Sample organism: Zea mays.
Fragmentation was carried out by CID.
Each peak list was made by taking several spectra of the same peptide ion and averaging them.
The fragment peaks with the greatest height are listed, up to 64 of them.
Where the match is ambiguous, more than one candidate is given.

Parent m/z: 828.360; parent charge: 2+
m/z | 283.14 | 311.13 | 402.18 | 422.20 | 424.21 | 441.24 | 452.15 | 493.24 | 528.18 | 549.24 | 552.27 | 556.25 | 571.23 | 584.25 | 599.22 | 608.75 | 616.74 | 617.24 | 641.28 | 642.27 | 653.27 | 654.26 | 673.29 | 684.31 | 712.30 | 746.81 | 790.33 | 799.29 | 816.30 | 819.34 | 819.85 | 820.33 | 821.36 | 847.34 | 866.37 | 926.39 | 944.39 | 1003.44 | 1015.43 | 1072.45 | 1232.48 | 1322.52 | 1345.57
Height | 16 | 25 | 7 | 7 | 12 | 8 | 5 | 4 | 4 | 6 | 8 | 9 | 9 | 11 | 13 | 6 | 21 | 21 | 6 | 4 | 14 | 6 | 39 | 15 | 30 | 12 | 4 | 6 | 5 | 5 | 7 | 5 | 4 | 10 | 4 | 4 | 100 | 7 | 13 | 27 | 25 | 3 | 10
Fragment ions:
a2: 283.14
b2: 311.13
IC[Carbamidomethyl]GA internal: 402.18
y4: 422.20
b3: 424.21
y5: 493.24
a4: 556.25
b4: 584.25
b11-H2O++: 608.75
y12++: 616.74
y12++ isotope: 617.24
b5: 641.28
b5 isotope: 642.27
y6: 653.27
y13++: 673.29
a6: 684.31
b6: 712.30
y14++: 746.81
y7: 790.33
parent-H2O++: 819.34
parent-NH3++: 819.85
parent-NH3++ isotope: 820.33
y8: 847.34
b8: 866.37
y9-H2O: 926.39
y9: 944.39
b9: 1003.44
y10: 1015.43
y11: 1072.45
y12: 1232.48
y13: 1345.57
Sequences that fit: {"YFIC[Carbamidomethyl]GAPGHC[Carbamidomethyl]ASGMK": "very strong, 99%"}
Molecular formula: C71H106N20O20S3
Theoretical neutral mass: 1654.7054 Da
Intensity explained: 86%
Bond coverage: 11 of 14